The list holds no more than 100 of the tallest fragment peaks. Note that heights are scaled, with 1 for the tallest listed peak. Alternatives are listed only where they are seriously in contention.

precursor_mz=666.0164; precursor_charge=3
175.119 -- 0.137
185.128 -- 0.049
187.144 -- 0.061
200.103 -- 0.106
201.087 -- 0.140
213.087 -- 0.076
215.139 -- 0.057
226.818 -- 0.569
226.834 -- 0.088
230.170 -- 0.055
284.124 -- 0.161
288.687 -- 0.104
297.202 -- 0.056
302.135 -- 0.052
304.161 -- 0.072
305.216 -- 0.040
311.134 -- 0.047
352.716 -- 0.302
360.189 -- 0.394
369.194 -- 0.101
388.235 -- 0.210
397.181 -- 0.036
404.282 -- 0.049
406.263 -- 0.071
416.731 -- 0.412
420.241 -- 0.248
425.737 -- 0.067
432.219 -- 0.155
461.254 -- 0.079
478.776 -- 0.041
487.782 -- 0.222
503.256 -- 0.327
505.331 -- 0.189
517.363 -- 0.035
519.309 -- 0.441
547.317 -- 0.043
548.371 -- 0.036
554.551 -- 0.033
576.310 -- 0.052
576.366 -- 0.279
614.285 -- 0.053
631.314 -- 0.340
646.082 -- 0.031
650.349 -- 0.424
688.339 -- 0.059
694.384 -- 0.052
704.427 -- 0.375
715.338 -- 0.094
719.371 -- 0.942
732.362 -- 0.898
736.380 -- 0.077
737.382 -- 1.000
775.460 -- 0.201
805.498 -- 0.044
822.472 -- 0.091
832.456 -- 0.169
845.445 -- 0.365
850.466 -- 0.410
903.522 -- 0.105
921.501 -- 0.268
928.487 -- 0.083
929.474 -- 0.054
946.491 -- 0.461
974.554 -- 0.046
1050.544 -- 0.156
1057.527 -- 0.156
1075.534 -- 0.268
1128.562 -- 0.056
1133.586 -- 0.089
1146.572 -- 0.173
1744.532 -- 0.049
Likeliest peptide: [TMTpro]-DVMSLAETLTQAQER
Match probability: 99%
Modifications: a TMTpro tag on the N-terminus; Elemental formula: C77[13C]7H143N21[15N]2O30S; Intensity explained: 65%; Backbone bonds with an ion: 14 of 14; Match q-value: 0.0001
Matched peaks: 175.119 = y1, 185.128 = internal LA, 187.144 = internal TL-28, 200.103 = internal QA, 201.087 = internal AE, 215.139 = internal TL, 284.124 = internal AET-18, 302.135 = internal AET, 304.161 = y2, 305.216 = tag ion, 420.241 = b1, 432.219 = y3, 503.256 = y4, 519.309 = b2, 614.285 = y5-17, 631.314 = y5, 650.349 = b3, 715.338 = y6-17, 719.371 = b4-18, 732.362 = y6, 737.382 = b4, 822.472 = a5, 832.456 = b5-18, 845.445 = y7, 850.466 = b5, 921.501 = b6, 928.487 = y8-18, 929.474 = y8-17, 946.491 = y8, 1050.544 = b7, 1057.527 = y9-18, 1075.534 = y9, 1128.562 = y10-18, 1133.586 = b8-18, 1146.572 = y10

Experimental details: The protease used was trypsin. Acquisition was done on Orbitrap Fusion Lumos.